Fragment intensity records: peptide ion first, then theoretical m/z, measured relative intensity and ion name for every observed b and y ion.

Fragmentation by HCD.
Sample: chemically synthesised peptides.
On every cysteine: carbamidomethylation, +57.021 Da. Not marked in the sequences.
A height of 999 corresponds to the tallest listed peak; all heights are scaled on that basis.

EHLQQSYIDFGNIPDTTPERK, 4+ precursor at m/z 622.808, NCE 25
147.113 20 y1
267.109 31 b2
303.214 28 y2
318.659 33 b5(2+)
362.175 116 b6(2+)
366.206 16 y6(2+)
380.193 32 b3
443.706 82 b7(2+)
458.905 70 y12(3+)
472.246 234 y8(2+)
497.248 16 y13(3+)
500.248 43 b8(2+)
508.251 66 b4
528.788 72 y9(2+)
529.309 109 y4
534.942 60 y14(3+)
557.762 41 b9(2+)
585.809 99 y10(2+)
589.297 13 y15(3+)
614.320 647 y11(2+)
618.307 79 y16(3+)
630.357 30 y5
636.310 120 b5
687.854 495 y12(2+)
723.342 261 b6
731.405 67 y6
745.368 999 y13(2+)
801.910 472 y14(2+)
846.432 34 y7
883.441 112 y15(2+)
886.405 332 b7
926.957 29 y16(2+)
943.484 430 y8
999.489 61 b8
1056.568 23 y9
1114.516 95 b9

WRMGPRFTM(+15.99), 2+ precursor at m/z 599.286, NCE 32
166.053 999 y1
267.101 215 y2
343.188 347 b2
392.705 337 b6(2+)
466.240 112 b7(2+)
506.247 71 y8(2+)
516.763 331 b8(2+)
724.345 129 y6
855.385 440 y7
1032.520 83 b8

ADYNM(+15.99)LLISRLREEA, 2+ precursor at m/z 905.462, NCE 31
350.135 41 b3
464.178 36 b4
504.241 39 y4
600.359 41 y10(2+)
611.213 36 b5
617.325 58 y5
731.895 68 b12(2+)
796.417 40 b13(2+)
812.430 999 y13(2+)
837.381 29 b7
860.458 100 y7
860.938 159 b14(2+)
869.943 267 y14(2+)
973.543 30 y8

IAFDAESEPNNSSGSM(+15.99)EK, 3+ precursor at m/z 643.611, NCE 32
147.113 564 y1
185.128 999 b2
212.099 577 y3(2+)
276.155 117 y2
447.224 195 b4
510.223 109 y4
518.261 112 b5
533.727 849 y10(2+)
567.244 375 y5
641.764 167 y12(2+)
647.304 178 b6
654.276 517 y6
741.308 336 y7
855.351 334 y8
863.378 115 b8
969.394 146 y9
1066.447 484 y10
1074.474 139 b10
1188.517 991 b11

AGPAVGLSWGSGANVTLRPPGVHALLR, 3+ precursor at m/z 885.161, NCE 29
175.119 87 y1
226.119 314 b3
297.156 591 b4
396.224 480 b5
453.246 153 b6
558.343 31 y10(2+)
566.330 197 b7
653.362 90 b8
665.409 52 y12(2+)
807.484 31 y15(2+)
835.994 95 y16(2+)
839.441 49 b9
879.510 321 y17(2+)
896.462 29 b10
896.479 29 b19(2+)
908.021 568 y18(2+)
959.578 62 y9
1001.061 421 y19(2+)
1044.577 614 y20(2+)
1101.119 173 y21(2+)
1129.630 999 y22(2+)
1214.682 41 y24(2+)

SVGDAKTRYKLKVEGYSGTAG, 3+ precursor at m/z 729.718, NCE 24
147.076 495 y2
187.108 334 b2
248.124 124 y3
392.178 64 y5
788.446 188 b14(2+)
816.957 55 b15(2+)
879.481 72 y16(2+)
898.489 371 b16(2+)
914.999 128 y17(2+)
942.005 334 b17(2+)
970.515 438 b18(2+)
1001.024 795 y19(2+)
1021.039 999 b19(2+)

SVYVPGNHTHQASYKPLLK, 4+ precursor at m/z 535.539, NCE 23
147.113 10 y1
187.108 177 b2
350.171 69 b3
449.239 20 b4
478.235 3 b9(2+)
524.313 4 y9(2+)
531.955 4 y14(3+)
564.306 999 y15(3+)
597.328 146 y16(3+)
651.683 457 y17(3+)
711.896 4 y12(2+)
717.357 12 b7
797.428 17 y14(2+)
845.955 417 y15(2+)
848.524 4 y7
919.561 3 y8

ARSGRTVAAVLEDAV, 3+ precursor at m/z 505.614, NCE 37
118.086 183 y1
189.123 62 y2
228.146 10 b2
315.178 7 b3
400.230 11 b8(2+)
435.749 110 b9(2+)
485.283 322 b10(2+)
541.825 199 b11(2+)
606.346 183 b12(2+)
663.860 999 b13(2+)
699.378 41 b14(2+)
969.559 12 b10